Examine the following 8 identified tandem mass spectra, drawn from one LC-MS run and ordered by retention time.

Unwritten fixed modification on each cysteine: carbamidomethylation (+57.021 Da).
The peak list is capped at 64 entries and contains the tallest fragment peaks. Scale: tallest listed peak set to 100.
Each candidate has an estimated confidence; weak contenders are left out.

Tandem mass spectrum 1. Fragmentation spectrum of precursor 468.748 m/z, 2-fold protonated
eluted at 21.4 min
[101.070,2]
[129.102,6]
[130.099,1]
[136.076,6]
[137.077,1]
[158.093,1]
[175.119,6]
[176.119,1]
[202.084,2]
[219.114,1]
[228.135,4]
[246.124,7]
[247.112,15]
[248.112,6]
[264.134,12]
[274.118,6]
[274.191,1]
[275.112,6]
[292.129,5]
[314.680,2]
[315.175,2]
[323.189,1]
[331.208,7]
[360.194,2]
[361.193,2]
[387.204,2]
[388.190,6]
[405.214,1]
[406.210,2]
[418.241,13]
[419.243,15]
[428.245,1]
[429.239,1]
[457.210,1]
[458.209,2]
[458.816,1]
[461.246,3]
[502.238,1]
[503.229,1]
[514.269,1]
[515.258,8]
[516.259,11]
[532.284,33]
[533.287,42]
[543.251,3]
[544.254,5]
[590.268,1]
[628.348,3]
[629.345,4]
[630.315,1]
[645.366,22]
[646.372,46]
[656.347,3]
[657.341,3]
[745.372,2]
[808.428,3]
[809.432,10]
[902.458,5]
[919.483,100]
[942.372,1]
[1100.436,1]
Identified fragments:
175.119: y1 +R
274.191: y2 +V
331.208: y3 +G
418.241: y4 +S
532.284: y5 +N
645.366: y6 +I
323.189: y6²⁺
808.428: y7 +Y
292.129: b2 +QY
405.214: b3 +I
158.093: y1-NH3
514.269: y5-H2O
515.258: y5-NH3
628.348: y6-NH3
274.118: b2-H2O
387.204: b3-H2O
388.190: b3-NH3
101.070: a1
264.134: a2
136.076: imm Y
137.077: imm Y 13C
Candidate: QYINSGVR (0.99)
Modifications: none; Formula: C40H65N13O13; Backbone bonds with an ion: 7 of 7; Protein match: Vitellogenin-1 (A0A1Z5LIL2)

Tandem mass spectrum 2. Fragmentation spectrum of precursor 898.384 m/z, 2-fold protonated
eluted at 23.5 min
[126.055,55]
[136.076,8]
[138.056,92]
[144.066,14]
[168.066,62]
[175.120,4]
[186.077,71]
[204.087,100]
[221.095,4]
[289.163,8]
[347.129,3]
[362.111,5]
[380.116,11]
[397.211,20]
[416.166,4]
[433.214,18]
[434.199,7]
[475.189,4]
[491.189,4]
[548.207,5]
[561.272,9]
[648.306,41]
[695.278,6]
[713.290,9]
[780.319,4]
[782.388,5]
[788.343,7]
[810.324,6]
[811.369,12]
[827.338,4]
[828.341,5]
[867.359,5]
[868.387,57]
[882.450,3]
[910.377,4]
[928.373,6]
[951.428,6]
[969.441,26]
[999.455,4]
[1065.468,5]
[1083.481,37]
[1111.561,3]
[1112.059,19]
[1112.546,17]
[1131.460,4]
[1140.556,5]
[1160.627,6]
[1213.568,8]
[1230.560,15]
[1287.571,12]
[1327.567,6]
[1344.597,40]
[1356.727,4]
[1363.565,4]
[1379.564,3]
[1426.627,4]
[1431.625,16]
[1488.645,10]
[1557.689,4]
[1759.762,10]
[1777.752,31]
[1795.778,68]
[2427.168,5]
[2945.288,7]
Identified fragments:
175.120: y1 +R
289.163: y3 +GG
433.214: y5 +GS
561.272: y6 +Q
648.306: y7 +S
811.369: y8 +Y
868.387: y9 +G
969.441: y10 +T
1083.481: y11 +N
1230.560: y12 +F
1287.571: y13 +G
1344.597: y14 +G
1431.625: y15 +S
1488.645: y16 +G
788.343: y17²⁺ +S
221.095: b2 +YG
713.290: b8
827.338: b9 +N
928.373: b10 +T
1363.565: b14
951.428: y10-H2O
1065.468: y11-H2O
1327.567: y14-NH3
1557.689: y17-H2O
347.129: b4-H2O
491.189: b6-H2O
548.207: b7-H2O
695.278: b8-H2O
910.377: b10-H2O
136.076: imm Y
Candidate: YGSGSGGFNTGYSQGSGGR (0.99)
Modifications: none; Formula: C74H106N24O29; Backbone bonds with an ion: 15 of 18; Protein match: Glycine proline-rich secreted protein (A0A1Z5LA48)

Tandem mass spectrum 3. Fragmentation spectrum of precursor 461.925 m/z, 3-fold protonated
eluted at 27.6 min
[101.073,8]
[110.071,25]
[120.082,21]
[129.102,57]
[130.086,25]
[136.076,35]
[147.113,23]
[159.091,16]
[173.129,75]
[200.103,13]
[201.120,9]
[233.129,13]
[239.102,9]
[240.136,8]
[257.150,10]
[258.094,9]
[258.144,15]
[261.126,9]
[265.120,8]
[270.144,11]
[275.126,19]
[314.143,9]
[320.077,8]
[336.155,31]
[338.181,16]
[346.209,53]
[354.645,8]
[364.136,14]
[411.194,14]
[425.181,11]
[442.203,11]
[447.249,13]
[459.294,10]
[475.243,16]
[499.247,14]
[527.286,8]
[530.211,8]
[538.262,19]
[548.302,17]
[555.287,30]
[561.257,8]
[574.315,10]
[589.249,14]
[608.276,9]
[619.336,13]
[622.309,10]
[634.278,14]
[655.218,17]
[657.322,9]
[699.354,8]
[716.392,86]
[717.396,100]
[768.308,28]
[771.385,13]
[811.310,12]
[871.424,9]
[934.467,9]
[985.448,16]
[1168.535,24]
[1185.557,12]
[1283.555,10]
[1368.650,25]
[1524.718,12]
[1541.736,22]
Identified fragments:
147.113: y1 +K
346.209: y4 +GAA
447.249: y5 +T
548.302: y6 +T
619.336: y7 +A
716.392: y8 +P
200.103: b3 +GAA
442.203: b5 +QN
555.287: b6 +I
129.102: y1-H2O
130.086: y1-NH3
201.120: y2-NH3
699.354: y8-NH3
425.181: b5-NH3
538.262: b6-NH3
270.144: PAT internal
314.143: AQN internal
499.247: PATTGA internal
Candidate: GAAQNIIPATTGAAK (0.99)
Modifications: none; Formula: C59H102N18O20; Backbone bonds with an ion: 9 of 14

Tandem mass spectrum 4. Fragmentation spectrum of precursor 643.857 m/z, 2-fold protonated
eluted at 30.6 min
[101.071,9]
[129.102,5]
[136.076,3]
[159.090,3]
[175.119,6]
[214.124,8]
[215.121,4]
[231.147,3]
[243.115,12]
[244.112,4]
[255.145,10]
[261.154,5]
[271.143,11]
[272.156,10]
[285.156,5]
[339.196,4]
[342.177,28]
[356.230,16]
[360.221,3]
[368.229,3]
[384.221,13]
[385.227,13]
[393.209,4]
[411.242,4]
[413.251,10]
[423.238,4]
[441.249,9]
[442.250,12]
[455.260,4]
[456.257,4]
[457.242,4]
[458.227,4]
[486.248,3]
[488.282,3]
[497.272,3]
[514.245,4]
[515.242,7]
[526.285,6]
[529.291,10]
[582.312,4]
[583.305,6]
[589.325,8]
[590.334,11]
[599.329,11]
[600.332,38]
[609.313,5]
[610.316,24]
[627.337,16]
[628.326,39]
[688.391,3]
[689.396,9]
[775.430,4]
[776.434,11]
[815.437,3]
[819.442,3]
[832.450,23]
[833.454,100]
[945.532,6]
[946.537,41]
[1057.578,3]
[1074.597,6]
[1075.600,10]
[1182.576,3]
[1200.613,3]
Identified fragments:
175.119: y1 +R
488.282: y4 +EAI
589.325: y5 +T
688.391: y6 +V
775.430: y7 +S
832.450: y8 +G
945.532: y9 +I
342.177: b3 +VNQ
455.260: b4 +I
101.071: imm Q
Candidate: VNQIGSVTEAIR (0.90)
Modifications: none; Formula: C54H95N17O19; Backbone bonds with an ion: 7 of 11

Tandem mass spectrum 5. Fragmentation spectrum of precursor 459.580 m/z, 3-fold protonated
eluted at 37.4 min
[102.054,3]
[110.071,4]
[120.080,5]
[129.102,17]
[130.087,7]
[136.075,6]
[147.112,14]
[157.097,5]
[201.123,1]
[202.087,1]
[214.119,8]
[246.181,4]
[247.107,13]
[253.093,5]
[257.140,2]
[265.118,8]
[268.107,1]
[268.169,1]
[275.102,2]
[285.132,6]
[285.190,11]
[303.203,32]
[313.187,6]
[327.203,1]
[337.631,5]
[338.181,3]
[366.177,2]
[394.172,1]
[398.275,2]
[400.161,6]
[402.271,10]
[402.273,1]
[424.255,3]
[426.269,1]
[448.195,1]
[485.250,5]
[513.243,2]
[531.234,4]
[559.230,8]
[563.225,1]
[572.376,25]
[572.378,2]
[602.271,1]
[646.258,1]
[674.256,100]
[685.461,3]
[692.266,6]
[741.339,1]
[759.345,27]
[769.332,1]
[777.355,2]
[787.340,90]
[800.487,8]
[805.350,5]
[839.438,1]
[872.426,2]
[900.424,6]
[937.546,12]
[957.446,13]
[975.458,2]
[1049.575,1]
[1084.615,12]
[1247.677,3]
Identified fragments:
147.112: y1 +K
246.181: y2 +V
303.203: y3 +G
402.271: y4 +V
572.376: y6 +LG
685.461: y7 +L
800.487: y8 +D
937.546: y9 +H
313.187: y9³⁺
1084.615: y10 +F
1247.677: y11 +Y
692.266: b5
805.350: b6 +L
975.458: b8 +LG
129.102: y1-H2O
130.087: y1-NH3
285.190: y3-H2O
275.102: b2-H2O
559.230: b4-H2O
674.256: b5-H2O
337.631: b5-H2O²⁺
787.340: b6-H2O
394.172: b6-H2O²⁺
900.424: b7-H2O
957.446: b8-H2O
102.054: a1
265.118: a2
777.355: a6
157.097: GV internal
214.119: GVG internal
253.093: HD internal
257.140: FH-CO internal
285.132: FH internal
327.203: LGVG internal
366.177: HDL internal
400.161: FHD internal
448.195: YFH internal
513.243: FHDL internal
563.225: YFHD internal
110.071: imm H
120.080: imm F
136.075: imm Y
Candidate: EYFHDLLGVGVK (0.99)
Modifications: none; Formula: C65H97N15O18; Backbone bonds with an ion: 10 of 11; Protein match: Vitellogenin-1 (A0A1Z5LIL2)

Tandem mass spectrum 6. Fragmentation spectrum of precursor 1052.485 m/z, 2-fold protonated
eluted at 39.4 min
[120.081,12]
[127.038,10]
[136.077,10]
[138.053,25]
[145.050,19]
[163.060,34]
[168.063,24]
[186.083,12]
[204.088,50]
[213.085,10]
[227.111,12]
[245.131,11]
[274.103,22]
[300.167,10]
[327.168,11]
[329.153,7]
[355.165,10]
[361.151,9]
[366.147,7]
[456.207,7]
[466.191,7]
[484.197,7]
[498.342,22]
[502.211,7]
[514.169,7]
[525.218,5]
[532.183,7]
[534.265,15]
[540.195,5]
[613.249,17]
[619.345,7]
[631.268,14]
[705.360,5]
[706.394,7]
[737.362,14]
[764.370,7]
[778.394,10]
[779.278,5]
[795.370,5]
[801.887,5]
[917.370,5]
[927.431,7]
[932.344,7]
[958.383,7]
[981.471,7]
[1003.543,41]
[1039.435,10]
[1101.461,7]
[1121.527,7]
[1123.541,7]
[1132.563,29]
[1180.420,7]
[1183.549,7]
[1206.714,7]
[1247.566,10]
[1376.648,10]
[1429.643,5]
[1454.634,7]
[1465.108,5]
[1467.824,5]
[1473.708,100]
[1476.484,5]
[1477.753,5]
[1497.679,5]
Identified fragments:
498.342: y4
1003.543: y8
1132.563: y9 +E
1376.648: y11 +ED
1473.708: y12 +P
737.362: y12²⁺
801.887: y13²⁺ +E
274.103: b3 +DGT
502.211: b5 +VE
631.268: b6 +E
355.165: b4-H2O
484.197: b5-H2O
613.249: b6-H2O
120.081: imm F
Candidate: DGTVEEPEDEPCFTPLLR (0.90)
Modifications: only the fixed ones; Formula: C90H138N22O34S; Backbone bonds with an ion: 7 of 17; Protein match: Superoxide dismutase (A0A1Z5L9G8)

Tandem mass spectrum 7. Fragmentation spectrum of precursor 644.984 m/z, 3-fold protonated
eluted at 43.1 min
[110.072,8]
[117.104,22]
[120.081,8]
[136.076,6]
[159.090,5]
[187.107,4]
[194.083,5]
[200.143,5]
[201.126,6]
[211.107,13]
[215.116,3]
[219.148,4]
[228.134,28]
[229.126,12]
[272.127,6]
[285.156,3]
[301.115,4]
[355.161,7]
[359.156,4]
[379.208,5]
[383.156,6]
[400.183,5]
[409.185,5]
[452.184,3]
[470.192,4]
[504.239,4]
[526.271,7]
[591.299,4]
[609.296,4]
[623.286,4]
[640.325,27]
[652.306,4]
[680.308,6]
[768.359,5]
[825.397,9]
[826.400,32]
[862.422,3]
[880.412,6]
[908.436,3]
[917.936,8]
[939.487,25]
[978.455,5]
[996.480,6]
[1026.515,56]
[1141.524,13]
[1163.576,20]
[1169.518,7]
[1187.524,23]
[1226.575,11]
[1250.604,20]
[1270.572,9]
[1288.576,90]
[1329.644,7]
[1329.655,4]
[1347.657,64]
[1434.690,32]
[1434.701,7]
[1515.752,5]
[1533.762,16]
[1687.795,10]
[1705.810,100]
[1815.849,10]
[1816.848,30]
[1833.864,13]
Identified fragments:
379.208: y3 +FGR
526.271: y4 +F
640.325: y5 +N
826.400: y6 +W
939.487: y7 +L
1026.515: y8 +S
1163.576: y9 +H
1250.604: y10 +S
1347.657: y11 +P
1434.690: y12 +S
1533.762: y13 +V
1705.810: y15 +GD
1833.864: y16 +Q
228.134: b2 +VQ
285.156: b3 +G
400.183: b4 +D
215.116: y2-NH3
1329.644: y11-H2O
1515.752: y13-H2O
1687.795: y15-H2O
1815.849: y16-H2O
1816.848: y16-NH3
908.436: y16-H2O²⁺
211.107: b2-NH3
383.156: b4-NH3
187.107: VS internal
301.115: QGD internal
359.156: GDVS internal
409.185: NFF internal
110.072: imm H
120.081: imm F
159.090: imm W
Candidate: VQGDVSPSHSLWNFFGR (0.99)
Modifications: none; Formula: C88H125N25O25; Backbone bonds with an ion: 14 of 16

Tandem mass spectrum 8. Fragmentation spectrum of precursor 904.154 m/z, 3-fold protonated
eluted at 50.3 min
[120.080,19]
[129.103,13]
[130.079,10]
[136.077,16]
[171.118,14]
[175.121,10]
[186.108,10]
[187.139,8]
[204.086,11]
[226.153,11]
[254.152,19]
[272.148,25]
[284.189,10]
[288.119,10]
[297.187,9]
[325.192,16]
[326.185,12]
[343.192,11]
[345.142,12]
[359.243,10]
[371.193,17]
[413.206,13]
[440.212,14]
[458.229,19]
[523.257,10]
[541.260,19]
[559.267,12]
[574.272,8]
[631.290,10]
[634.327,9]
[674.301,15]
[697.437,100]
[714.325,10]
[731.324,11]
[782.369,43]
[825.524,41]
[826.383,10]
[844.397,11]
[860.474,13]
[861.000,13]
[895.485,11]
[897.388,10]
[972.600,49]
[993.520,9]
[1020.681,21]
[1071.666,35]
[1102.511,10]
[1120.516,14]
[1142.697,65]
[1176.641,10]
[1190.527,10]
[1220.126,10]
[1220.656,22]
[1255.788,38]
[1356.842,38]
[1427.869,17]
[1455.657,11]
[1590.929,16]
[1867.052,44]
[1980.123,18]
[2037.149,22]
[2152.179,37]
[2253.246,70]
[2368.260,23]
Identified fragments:
175.121: y1 +R
359.243: y3 +AI
697.437: y6 +PQL
825.524: y7 +K
972.600: y8 +F
1071.666: y9 +V
1142.697: y10 +A
1255.788: y11 +L
1356.842: y12 +T
1427.869: y13 +A
1590.929: y14 +Y
1867.052: y16 +FE
1980.123: y17 +I
2037.149: y18 +G
2152.179: y19 +D
2253.246: y20 +T
2368.260: y21 +D
1220.126: y22²⁺ +A
343.192: b4
458.229: b5 +D
559.267: b6 +T
674.301: b7 +D
731.324: b8 +G
844.397: b9 +I
1120.516: b11 +FE
1455.657: b14 +YAT
254.152: b3-H2O
325.192: b4-H2O
440.212: b5-H2O
541.260: b6-H2O
826.383: b9-H2O
1102.511: b11-H2O
226.153: KP internal
288.119: TAD internal
345.142: GTAD internal
120.080: imm F
136.077: imm Y
Candidate: LGTADTDGIFEYATLAVFKPQLAIR (0.99)
Modifications: none; Formula: C125H196N30O37; Backbone bonds with an ion: 18 of 24; Protein match: Serpin-2 (A0A1Z5LA30)

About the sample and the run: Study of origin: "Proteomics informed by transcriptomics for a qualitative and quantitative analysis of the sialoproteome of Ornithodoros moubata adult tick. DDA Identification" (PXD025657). The sample was sourced from Ornithodoros moubata. Saliva pooled per sample, in-solution trypsin digestion after DTT reduction and iodoacetamide alkylation; nanoLC C18 gradient 7-40% ACN over 45 min; TripleTOF 6600+ in DDA positive mode. Experimental condition: material: saliva; time: adult. Proteins were proteolysed with trypsin. Mass spectrometer: TripleTOF 6600.